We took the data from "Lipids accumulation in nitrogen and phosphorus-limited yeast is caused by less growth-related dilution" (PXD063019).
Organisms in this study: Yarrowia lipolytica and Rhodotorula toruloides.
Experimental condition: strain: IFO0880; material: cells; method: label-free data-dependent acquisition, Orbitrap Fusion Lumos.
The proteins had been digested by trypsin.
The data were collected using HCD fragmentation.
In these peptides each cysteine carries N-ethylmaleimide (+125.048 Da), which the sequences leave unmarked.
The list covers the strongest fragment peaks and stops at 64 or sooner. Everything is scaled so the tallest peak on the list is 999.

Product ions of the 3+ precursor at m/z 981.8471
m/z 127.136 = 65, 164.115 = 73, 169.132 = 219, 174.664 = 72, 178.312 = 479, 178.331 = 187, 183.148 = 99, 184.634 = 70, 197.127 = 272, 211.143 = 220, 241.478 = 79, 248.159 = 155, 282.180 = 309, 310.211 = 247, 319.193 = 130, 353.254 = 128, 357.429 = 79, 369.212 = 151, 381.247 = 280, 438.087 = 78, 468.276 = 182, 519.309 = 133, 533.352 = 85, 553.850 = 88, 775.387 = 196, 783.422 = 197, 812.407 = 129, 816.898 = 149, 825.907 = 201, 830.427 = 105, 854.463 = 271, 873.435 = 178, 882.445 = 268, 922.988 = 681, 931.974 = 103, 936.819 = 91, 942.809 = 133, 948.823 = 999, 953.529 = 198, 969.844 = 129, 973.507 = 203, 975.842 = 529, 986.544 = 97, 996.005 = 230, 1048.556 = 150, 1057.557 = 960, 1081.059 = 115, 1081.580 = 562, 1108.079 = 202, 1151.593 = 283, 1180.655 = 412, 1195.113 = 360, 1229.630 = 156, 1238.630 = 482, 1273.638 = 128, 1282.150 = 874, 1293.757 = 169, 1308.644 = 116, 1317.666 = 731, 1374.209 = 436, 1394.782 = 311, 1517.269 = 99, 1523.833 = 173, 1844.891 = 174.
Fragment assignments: 248.159: y2 | 319.193: y3 | 519.309: y5 | 783.422: y7 | 854.463: y8 | 953.529: y9 | 1081.580: y10 | 1180.655: y11 | 1293.757: y12 | 1394.782: y13 | 1523.833: y14 | 922.988: y17²⁺ | 973.507: y18²⁺ | 1057.557: y20²⁺ | 1108.079: y21²⁺ | 1151.593: y22²⁺ | 1195.113: y23²⁺ | 1238.630: y24²⁺ | 1282.150: y25²⁺ | 1317.666: y26²⁺ | 1374.209: y27²⁺ | 948.823: y28³⁺ | 197.127: b2 | 310.211: b3 | 381.247: b4 | 468.276: b5 | 830.427: b9 | 775.387: b16²⁺ | 825.907: b17²⁺ | 882.445: b18²⁺ | 931.974: b19²⁺ | 996.005: b20²⁺ | 1081.059: b22²⁺ | 1048.556: y20-H2O²⁺ | 1229.630: y24-H2O²⁺ | 1273.638: y25-NH3²⁺ | 1308.644: y26-H2O²⁺ | 812.407: b9-H2O | 816.898: b17-H2O²⁺ | 873.435: b18-H2O²⁺ | 169.132: a2 | 353.254: a4 | 975.842: prec-H2O³⁺ | 183.148: internal PL-CO | 211.143: internal PL | 282.180: internal PLA | 369.212: internal PLAS
Match: VPLASSSSTPATPSHETLVQVAYTSLATK
Chance of being right: 0.99
Modified residues: none
Elemental formula: C129H211N33O45
Mass error: -1.4 ppm
Intensity explained: 87%
Bonds covered: 22 of 28
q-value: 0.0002
Precursor neutral mass: 2942.519 Da
Residues whose order the peaks leave open: P10-A11, P13-H15, Y23-T24, S25-L26, T28-K29